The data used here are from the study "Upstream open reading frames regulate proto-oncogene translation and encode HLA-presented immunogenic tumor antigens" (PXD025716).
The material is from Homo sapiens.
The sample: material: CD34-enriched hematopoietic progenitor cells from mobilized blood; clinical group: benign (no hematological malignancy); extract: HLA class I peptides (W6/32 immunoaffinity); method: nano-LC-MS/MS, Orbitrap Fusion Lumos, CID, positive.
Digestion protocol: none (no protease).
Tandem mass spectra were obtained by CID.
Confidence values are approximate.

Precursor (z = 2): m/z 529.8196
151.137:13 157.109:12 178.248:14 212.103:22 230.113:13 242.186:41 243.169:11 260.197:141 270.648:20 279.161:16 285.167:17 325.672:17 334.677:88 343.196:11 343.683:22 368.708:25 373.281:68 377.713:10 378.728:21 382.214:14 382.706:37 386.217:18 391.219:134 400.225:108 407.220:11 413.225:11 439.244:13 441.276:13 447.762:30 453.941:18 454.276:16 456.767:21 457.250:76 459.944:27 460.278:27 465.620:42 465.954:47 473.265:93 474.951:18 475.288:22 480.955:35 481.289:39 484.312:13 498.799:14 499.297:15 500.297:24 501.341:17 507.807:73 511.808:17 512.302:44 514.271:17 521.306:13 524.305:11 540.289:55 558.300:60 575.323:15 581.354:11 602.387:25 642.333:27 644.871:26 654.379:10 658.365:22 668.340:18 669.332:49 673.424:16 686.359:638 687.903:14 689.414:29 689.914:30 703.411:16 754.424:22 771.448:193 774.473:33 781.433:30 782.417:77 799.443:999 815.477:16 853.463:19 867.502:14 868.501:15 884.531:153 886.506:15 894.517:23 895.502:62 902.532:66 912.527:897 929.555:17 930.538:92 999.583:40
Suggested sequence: RQTATQLLK (prob. 99%)
Modified residues: none; Formula: C45H83N15O14; Monoisotopic mass: 1057.6244 Da; Mass error: +0.2 ppm; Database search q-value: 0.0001; Protein: Large ribosomal subunit protein eL8 (RPL7A, P62424); Residues: 89-97; Species: Homo sapiens; Measured neutral mass: 1057.625 Da; Residues whose order the peaks leave open: none
Matched peaks: 260.197 (y2); 373.281 (y3); 501.341 (y4); 602.387 (y5); 673.424 (y6); 774.473 (y7); 902.532 (y8); 285.167 (b2); 386.217 (b3); 457.250 (b4); 558.300 (b5); 686.359 (b6); 343.683 (b6 2+); 799.443 (b7); 400.225 (b7 2+); 912.527 (b8); 456.767 (b8 2+); 242.186 (y2-H2O); 243.169 (y2-NH3); 484.312 (y4-NH3); 439.244 (b4-H2O); 540.289 (b5-H2O); 270.648 (b5-H2O 2+); 669.332 (b6-NH3); 334.677 (b6-H2O 2+); 781.433 (b7-H2O); 782.417 (b7-NH3); 391.219 (b7-H2O 2+); 894.517 (b8-H2O); 895.502 (b8-NH3); 447.762 (b8-H2O 2+); 658.365 (a6); 771.448 (a7); 884.531 (a8); 521.306 (p-NH3 2+); 212.103 (int(QT-H2O)); 230.113 (int(QT)); 343.196 (int(TQL))